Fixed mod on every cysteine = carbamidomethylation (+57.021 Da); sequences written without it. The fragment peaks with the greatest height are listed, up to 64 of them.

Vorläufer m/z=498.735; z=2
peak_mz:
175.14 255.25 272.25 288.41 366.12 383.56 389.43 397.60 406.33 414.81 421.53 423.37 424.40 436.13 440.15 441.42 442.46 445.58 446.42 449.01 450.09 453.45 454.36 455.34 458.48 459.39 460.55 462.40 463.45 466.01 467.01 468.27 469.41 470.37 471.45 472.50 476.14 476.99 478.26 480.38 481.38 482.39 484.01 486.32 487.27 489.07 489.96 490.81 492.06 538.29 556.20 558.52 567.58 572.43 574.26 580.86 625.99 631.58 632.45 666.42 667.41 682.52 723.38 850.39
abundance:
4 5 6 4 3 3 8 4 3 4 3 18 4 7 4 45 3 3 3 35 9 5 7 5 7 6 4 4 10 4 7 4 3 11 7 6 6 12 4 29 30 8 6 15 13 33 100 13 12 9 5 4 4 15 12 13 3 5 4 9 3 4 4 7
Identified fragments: 489.96: precursor-H2O++; 441.42: y7++; 423.37: y3; 574.26: b5; 666.42: y5; 538.29: y4; 850.39: b7; 556.20: b5-H2O; 424.40: y3 isotope; 175.14: a2; 667.41: y5 isotope
Assignment: DSQKDFEK
Assignment confidence: 99%
Runners-up: none in contention
Mods: none; Calculated monoisotopic mass: 995.4560 Da; Intensity explained: 33%; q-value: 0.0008; Source protein: BAR domain-containing protein (A0A8W8KF63); Taxon: Magallana gigas

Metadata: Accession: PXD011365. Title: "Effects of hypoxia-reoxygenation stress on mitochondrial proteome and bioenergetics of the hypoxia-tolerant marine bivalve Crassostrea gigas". The sample under study is from Magallana gigas. Sample details: material: gill mitochondria; extract: phosphoprotein-enriched mitochondrial proteins. Digestion of the proteins employed trypsin. MS2 resolution: low (0.5 m/z tolerance).